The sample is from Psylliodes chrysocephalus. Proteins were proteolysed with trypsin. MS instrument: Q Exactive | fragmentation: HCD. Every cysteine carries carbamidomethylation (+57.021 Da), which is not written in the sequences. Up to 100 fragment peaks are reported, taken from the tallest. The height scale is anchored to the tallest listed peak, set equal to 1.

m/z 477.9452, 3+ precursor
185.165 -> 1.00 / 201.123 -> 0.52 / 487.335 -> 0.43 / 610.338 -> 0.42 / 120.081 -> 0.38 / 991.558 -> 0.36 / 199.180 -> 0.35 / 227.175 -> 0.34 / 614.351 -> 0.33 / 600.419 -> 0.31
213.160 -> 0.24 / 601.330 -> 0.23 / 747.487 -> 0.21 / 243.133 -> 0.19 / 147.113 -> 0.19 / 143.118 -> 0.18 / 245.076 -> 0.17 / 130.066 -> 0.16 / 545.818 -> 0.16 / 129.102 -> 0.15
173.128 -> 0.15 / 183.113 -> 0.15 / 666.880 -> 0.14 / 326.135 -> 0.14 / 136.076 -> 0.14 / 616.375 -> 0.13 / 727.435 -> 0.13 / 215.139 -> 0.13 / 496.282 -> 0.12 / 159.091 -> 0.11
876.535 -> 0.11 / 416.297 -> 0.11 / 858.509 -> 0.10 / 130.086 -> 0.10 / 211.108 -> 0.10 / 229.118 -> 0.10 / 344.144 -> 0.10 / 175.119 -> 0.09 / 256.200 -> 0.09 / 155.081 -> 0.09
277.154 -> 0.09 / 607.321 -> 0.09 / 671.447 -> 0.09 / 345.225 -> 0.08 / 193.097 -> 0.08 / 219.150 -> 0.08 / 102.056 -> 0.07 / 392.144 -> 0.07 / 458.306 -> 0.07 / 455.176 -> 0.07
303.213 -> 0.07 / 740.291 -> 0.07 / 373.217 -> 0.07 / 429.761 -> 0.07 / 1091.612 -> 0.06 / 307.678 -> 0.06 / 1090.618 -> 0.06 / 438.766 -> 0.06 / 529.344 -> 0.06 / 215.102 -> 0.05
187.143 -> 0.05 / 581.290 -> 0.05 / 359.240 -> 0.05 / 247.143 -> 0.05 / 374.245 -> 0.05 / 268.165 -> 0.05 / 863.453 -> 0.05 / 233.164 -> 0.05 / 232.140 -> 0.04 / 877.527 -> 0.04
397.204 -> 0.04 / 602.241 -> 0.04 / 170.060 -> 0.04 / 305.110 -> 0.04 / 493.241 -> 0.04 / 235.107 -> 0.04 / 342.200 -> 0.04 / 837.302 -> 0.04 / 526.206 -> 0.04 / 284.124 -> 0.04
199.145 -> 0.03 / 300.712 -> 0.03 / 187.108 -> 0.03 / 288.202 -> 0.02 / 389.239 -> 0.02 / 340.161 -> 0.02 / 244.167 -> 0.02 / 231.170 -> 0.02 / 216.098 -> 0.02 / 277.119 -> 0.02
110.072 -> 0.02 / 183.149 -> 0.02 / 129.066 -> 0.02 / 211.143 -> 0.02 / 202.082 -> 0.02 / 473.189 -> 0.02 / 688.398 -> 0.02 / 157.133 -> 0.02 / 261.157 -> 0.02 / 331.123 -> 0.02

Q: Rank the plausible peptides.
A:
  VIEVDEFLALRK (0.99)

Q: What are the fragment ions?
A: 147.113 -> y1, 303.213 -> y2, 416.297 -> y3, 487.335 -> y4, 600.419 -> y5, 300.712 -> y5++, 747.487 -> y6, 374.245 -> y6++, 876.535 -> y7, 438.766 -> y7++, 991.558 -> y8, 496.282 -> y8++, 1090.618 -> y9, 545.818 -> y9++, 610.338 -> y10++, 666.880 -> y11++, 213.160 -> b2, 342.200 -> b3, 129.102 -> y1-H2O, 130.086 -> y1-NH3, 429.761 -> y7-H2O++, 601.330 -> y10-H2O++, 185.165 -> a2, 187.108 -> int(VD-CO), 201.123 -> int(EV-CO), 211.108 -> int(EV-H2O), 215.102 -> int(VD), 215.139 -> int(IE-CO), 229.118 -> int(EV), 233.164 -> int(FL-CO), 243.133 -> int(IE), 245.076 -> int(DE), 261.157 -> int(FL), 277.119 -> int(EF), 326.135 -> int(EVD-H2O), 344.144 -> int(EVD), 392.144 -> int(DEF), 473.189 -> int(EVDE), 102.056 -> imm. E, 120.081 -> imm. F

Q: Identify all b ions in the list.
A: b2 and b3.

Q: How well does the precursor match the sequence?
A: The theoretical value, m/z 477.9450, yields a relative error of +0.3 ppm.